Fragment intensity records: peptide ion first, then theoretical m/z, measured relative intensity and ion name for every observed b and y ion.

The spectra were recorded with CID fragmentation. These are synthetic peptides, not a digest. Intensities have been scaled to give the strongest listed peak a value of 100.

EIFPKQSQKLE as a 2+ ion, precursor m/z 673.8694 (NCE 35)
243.134(15) b(2)
261.145(15) y(2)
372.208(8) b(6) 2+
389.239(15) y(3)
430.745(15) y(7) 2+
479.272(92) y(8) 2+
517.298(15) y(4)
543.801(15) b(9) 2+
552.806(100) y(9) 2+
600.343(77) b(10) 2+
604.330(23) y(5)
609.348(38) y(10) 2+
615.350(31) b(5)
732.389(8) y(6)
743.409(15) b(6)
860.484(8) y(7)
957.536(100) y(8)
958.499(38) b(8)
1086.594(15) b(9)
1104.605(8) y(9)

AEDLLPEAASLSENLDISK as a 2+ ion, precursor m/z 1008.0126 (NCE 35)
316.114(4) b(3)
347.229(2) y(3)
429.198(6) b(4)
462.256(3) y(4)
542.282(19) b(5)
575.340(2) y(5)
689.383(4) y(6)
737.375(14) y(14) 2+
768.377(2) b(7)
793.917(5) y(15) 2+
818.425(5) y(7)
839.415(5) b(8)
850.459(1) y(16) 2+
905.457(25) y(8)
907.973(1) y(17) 2+
910.452(9) b(9)
997.484(2) b(10)
1018.542(5) y(9)
1105.573(18) y(10)
1110.568(5) b(11)
1176.611(11) y(11)
1197.600(3) b(12)
1247.648(6) y(12)
1326.642(1) b(13)
1376.690(1) y(13)
1440.685(1) b(14)
1473.743(100) y(14)
1553.769(3) b(15)
1586.827(4) y(15)
1668.796(2) b(16)
1781.880(4) b(17)

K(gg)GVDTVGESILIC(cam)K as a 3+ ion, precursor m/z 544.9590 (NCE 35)
300.167(4) b(2)
307.143(16) y(2)
308.158(3) b(5) 2+
323.701(1) y(5) 2+
357.693(6) b(6) 2+
367.217(5) y(6) 2+
386.203(4) b(7) 2+
399.235(2) b(3)
420.228(50) y(3)
431.739(2) y(7) 2+
450.725(11) b(8) 2+
460.250(23) y(8) 2+
494.241(18) b(9) 2+
509.784(3) y(9) 2+
514.262(4) b(4)
533.312(100) y(4)
550.783(4) b(10) 2+
607.325(36) b(11) 2+
615.310(11) b(5)
617.821(1) y(11) 2+
646.396(16) y(5)
663.867(21) b(12) 2+
667.355(6) y(12) 2+
695.866(6) y(13) 2+
714.378(25) b(6)
733.428(18) y(6)
743.882(20) b(13) 2+
771.400(4) b(7)
862.470(4) y(7)
900.442(4) b(8)
919.492(11) y(8)
987.474(2) b(9)

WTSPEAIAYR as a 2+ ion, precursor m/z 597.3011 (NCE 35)
175.119(1) y(1)
288.134(22) b(2)
338.182(8) y(2)
375.166(5) b(3)
409.219(35) y(3)
410.222(12) y(7) 2+
453.738(29) y(8) 2+
522.303(10) y(4)
593.341(3) y(5)
672.299(2) b(6)
722.383(3) y(6)
785.383(6) b(7)
819.436(59) y(7)
856.420(2) b(8)
906.468(100) y(8)
1007.516(6) y(9)
1019.483(1) b(9)

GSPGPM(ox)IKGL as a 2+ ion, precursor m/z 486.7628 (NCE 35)
317.218(1) y(3)
414.736(100) y(8) 2+
421.215(1) b(9) 2+
674.391(2) y(6)
731.412(1) y(7)
828.465(2) y(8)

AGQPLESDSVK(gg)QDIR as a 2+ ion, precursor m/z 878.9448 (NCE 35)
288.203(15) y(2)
403.230(4) y(3)
467.261(2) b(5)
531.289(10) y(4)
596.304(7) b(6)
645.818(2) y(10) 2+
683.336(2) b(7)
750.886(100) y(12) 2+
773.426(23) y(5)
798.363(5) b(8)
814.916(2) y(13) 2+
843.426(2) y(14) 2+
872.495(2) y(6)
959.527(16) y(7)
984.463(5) b(10)
1074.554(11) y(8)
1161.586(30) y(9)
1226.601(7) b(11)
1290.628(13) y(10)
1354.660(3) b(12)
1403.713(2) y(11)
1469.687(10) b(13)
1500.765(11) y(12)
1582.771(3) b(14)

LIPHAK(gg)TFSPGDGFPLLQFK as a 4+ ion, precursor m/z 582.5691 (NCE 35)
211.624(1) y(3) 2+
227.175(9) b(2)
294.181(2) y(2)
373.234(100) y(6) 2+
422.240(4) y(3)
446.768(5) y(7) 2+
460.242(1) b(12) 3+
475.279(1) y(8) 2+
479.249(5) b(13) 3+
511.793(3) b(8) 2+
528.272(67) b(14) 3+
532.324(1) b(5)
535.324(14) y(4)
555.309(4) b(9) 2+
560.623(6) b(15) 3+
561.303(3) y(10) 2+
598.318(2) b(16) 3+
599.317(1) y(15) 3+
609.830(3) y(11) 2+
636.012(4) b(17) 3+
648.408(8) y(5)
653.346(2) y(12) 2+
678.698(23) b(18) 3+
689.859(4) b(12) 2+
701.034(57) y(18) 3+
718.370(44) b(13) 2+
726.880(2) y(13) 2+
727.721(3) b(19) 3+
738.728(1) y(19) 3+
745.461(88) y(6)
777.404(1) y(14) 2+
791.904(60) b(14) 2+
840.431(1) b(15) 2+
896.973(2) b(16) 2+
898.473(2) y(15) 2+

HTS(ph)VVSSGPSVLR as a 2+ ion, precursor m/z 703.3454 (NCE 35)
239.114(30) b(2)
288.203(12) y(2)
314.692(4) y(6) 2+
346.144(2) b(6) 2+
358.208(1) y(7) 2+
387.271(4) y(3)
389.660(12) b(7) 2+
401.725(3) y(8) 2+
406.112(4) b(3)
451.259(1) y(9) 2+
466.697(1) b(9) 2+
474.303(3) y(4)
505.181(7) b(4)
510.213(2) b(10) 2+
571.356(24) y(5)
584.292(3) y(11) 2+
604.249(44) b(5)
616.290(5) b(12) 2+
628.378(42) y(6)
634.816(6) y(12) 2+
691.281(6) b(6)
715.410(31) y(7)
778.313(3) b(7)
802.442(100) y(8)
835.335(4) b(8)
901.510(83) y(9)
932.387(3) b(9)
1000.579(36) y(10)
1019.419(2) b(10)
1118.488(4) b(11)
1167.577(26) y(11)
1231.572(6) b(12)
1268.625(3) y(12)

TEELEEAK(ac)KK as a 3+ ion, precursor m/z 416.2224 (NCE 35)
231.098(13) b(2)
258.679(2) y(4) 2+
323.200(5) y(5) 2+
360.140(1) b(3)
387.721(4) y(6) 2+
444.263(11) y(7) 2+
508.785(100) y(8) 2+
573.306(15) y(9) 2+

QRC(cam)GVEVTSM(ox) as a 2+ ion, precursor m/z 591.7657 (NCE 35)
166.053(1) y(1)
253.085(36) y(2)
285.167(6) b(2)
354.133(48) y(3)
445.198(2) b(3)
453.201(21) y(4)
465.727(4) b(8) 2+
502.219(2) b(4)
509.243(9) b(9) 2+
527.736(4) y(9) 2+
582.244(100) y(5)
601.287(18) b(5)
681.312(2) y(6)
730.330(19) b(6)
738.334(1) y(7)
829.398(64) b(7)
898.365(8) y(8)
930.446(36) b(8)
1017.478(22) b(9)

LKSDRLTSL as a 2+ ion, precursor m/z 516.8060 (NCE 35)
219.134(5) y(2)
242.186(14) b(2)
320.182(2) y(3)
329.218(2) b(3)
407.743(9) b(7) 2+
433.266(1) y(4)
444.245(6) b(4)
451.259(22) b(8) 2+
460.264(44) y(8) 2+
589.367(9) y(5)
600.346(2) b(5)
704.394(7) y(6)
713.430(5) b(6)
791.426(100) y(7)
814.478(8) b(7)
901.510(1) b(8)
919.521(2) y(8)

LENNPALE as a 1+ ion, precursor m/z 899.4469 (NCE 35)
429.234(42) y(4)
471.220(13) b(4)
543.277(9) y(5)
568.273(3) b(5)
639.310(23) b(6)
657.320(10) y(6)
752.394(100) b(7)

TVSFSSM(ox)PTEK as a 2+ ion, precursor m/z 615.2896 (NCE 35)
201.123(16) b(2)
288.155(6) b(3)
435.224(2) b(4)
474.256(34) y(4)
515.232(38) y(9) 2+
522.256(5) b(5)
564.766(1) y(10) 2+
621.291(3) y(5)
708.323(21) y(6)
756.323(12) b(7)
795.355(36) y(7)
942.424(15) y(8)
954.424(1) b(9)
1029.456(100) y(9)
1083.466(4) b(10)

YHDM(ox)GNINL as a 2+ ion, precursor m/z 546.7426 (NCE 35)
246.145(21) y(2)
301.130(2) b(2)
359.229(7) y(3)
416.156(10) b(3)
424.174(14) b(7) 2+
465.211(1) y(8) 2+
481.195(100) b(8) 2+
530.293(10) y(5)
563.192(2) b(4)
620.213(1) b(5)
677.329(1) y(6)
734.256(11) b(6)
792.356(2) y(7)
847.340(44) b(7)
961.383(9) b(8)